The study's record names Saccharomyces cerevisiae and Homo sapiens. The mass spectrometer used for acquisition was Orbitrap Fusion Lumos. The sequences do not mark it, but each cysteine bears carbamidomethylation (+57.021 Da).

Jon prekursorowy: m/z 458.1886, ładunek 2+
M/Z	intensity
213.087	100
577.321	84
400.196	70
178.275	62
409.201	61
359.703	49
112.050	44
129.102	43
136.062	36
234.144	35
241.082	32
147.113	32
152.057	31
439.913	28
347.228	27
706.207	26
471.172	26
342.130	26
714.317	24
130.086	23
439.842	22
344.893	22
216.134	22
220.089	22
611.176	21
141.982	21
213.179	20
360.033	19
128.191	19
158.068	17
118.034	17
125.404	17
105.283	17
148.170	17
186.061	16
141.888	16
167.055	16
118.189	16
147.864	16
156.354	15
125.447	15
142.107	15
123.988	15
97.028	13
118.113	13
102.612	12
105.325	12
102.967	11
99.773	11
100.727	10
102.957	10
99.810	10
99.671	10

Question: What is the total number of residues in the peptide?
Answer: 7 residues in total.

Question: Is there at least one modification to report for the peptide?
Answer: Yes, namely acetylation on the N-terminus and phosphorylation on S1.

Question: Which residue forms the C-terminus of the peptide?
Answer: K, lysine.

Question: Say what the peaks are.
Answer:
147.113 y1 +K
234.144 y2 +S
347.228 y3 +L
577.321 y5 +TE
129.102 y1-H2O
130.086 y1-NH3
216.134 y2-H2O
241.082 b2-H3PO4
342.130 b3-H3PO4
471.172 b4-H3PO4
409.201 prec-H3PO4++

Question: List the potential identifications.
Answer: [Acetyl]-S[Phospho]ETELSK [95%]

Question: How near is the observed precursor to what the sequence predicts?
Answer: Compared with the calculated m/z (458.1890), the error amounts to -0.8 ppm.

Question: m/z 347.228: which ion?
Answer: That peak, m/z 347.228, is y3: the last 3 residues (LSK), charge 1+.